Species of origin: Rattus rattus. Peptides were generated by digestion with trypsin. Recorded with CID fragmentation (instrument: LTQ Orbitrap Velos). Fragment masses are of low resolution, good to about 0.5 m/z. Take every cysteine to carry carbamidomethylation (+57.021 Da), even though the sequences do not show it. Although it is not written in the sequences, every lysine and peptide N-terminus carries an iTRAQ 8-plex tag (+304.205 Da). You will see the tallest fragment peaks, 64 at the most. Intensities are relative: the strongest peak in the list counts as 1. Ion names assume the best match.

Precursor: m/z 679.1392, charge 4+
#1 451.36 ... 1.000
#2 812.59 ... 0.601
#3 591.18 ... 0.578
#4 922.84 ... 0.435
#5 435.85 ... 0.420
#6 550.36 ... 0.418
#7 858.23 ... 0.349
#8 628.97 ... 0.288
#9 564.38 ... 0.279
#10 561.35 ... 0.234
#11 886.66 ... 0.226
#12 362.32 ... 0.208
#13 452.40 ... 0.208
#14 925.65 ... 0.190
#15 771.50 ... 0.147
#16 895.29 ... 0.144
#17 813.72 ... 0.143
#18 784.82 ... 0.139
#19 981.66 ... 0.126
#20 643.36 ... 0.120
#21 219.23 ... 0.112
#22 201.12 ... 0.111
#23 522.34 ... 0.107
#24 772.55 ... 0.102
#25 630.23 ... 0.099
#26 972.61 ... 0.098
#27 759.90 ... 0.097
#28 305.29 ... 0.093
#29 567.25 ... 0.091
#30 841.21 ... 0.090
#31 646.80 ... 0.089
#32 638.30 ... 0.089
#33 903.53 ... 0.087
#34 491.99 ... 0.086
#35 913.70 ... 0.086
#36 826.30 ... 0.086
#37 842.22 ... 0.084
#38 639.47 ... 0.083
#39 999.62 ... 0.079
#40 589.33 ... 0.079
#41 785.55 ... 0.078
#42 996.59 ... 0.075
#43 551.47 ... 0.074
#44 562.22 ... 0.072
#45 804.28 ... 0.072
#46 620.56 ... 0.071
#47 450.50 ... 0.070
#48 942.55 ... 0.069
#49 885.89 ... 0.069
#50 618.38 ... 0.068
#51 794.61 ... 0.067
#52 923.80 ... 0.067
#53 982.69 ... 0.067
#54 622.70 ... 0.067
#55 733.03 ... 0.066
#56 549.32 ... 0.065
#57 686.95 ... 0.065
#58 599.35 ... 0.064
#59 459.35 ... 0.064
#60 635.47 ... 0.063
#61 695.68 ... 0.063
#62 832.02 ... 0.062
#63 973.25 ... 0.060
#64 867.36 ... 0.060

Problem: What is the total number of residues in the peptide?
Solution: 19 amino acid residues.

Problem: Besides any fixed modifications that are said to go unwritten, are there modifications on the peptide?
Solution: None to report.

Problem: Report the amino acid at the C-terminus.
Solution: Lysine [K].

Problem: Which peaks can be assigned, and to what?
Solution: 451.36: y1 +K, 550.36: y2 +V, 812.59: y4 +FD, 925.65: y5 +L, 996.59: y6 +A, 858.23: y12++, 922.84: y13++ +E, 362.32: b1 +G, 459.35: b2 +P, 771.50: b5 +PTN, 435.85: b6++ +V, 999.62: b7 +E, 895.29: b14++, 913.70: y13-H2O++, 981.66: b7-H2O, 686.95: b10-H2O++, 942.55: b15-H2O++, 452.40: y1 M+1, 551.47: y2 M+1, 813.72: y4 M+1, 982.69: b7-H2O M+1

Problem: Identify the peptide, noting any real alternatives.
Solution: GPPTNVEPFFITLALFDVK, 99%

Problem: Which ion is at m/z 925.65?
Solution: m/z 925.65 is assigned as y5, that is, the last 5 residues (LFDVK), charge 1+.